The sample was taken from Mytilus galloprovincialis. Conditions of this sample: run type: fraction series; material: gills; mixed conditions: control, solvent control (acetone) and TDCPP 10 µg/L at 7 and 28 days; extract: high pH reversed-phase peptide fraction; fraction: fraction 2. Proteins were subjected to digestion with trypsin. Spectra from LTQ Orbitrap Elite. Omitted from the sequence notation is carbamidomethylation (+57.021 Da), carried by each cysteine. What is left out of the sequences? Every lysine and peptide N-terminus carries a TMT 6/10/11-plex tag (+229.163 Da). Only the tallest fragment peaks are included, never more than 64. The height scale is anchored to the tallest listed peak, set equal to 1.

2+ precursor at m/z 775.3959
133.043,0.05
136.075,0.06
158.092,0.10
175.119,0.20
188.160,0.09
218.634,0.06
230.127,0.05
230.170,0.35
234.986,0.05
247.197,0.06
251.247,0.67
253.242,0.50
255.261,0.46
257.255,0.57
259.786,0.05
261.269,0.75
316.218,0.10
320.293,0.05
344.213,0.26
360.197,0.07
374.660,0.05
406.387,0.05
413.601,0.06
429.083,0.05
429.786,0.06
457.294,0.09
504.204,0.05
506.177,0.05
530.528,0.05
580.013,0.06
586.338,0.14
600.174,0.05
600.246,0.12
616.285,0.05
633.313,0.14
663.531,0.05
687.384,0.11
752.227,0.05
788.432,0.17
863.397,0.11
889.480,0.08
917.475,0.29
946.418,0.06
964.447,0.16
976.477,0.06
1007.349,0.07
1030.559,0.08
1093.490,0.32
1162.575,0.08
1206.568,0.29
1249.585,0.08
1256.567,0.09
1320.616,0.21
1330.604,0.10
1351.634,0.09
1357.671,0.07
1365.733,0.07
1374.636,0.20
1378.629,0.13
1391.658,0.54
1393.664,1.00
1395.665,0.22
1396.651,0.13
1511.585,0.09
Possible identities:
  NIETTELCGGAR (prob. 0.99)
Monoisotopic mass: 1548.7769 Da
Precursor error: +0.2 ppm
Measured neutral mass: 1548.777 Da
Matched peaks:
175.119	y1
360.197	y4
633.313	y6
863.397	y8
964.447	y9
1093.490	y10
1206.568	y11
344.213	b1
457.294	b2
586.338	b3
687.384	b4
788.432	b5
917.475	b6
1030.559	b7
158.092	y1-17
616.285	y6-17
1357.671	b11-18
316.218	a1
889.480	a6
133.043	imm C(cam)
230.170	intact tag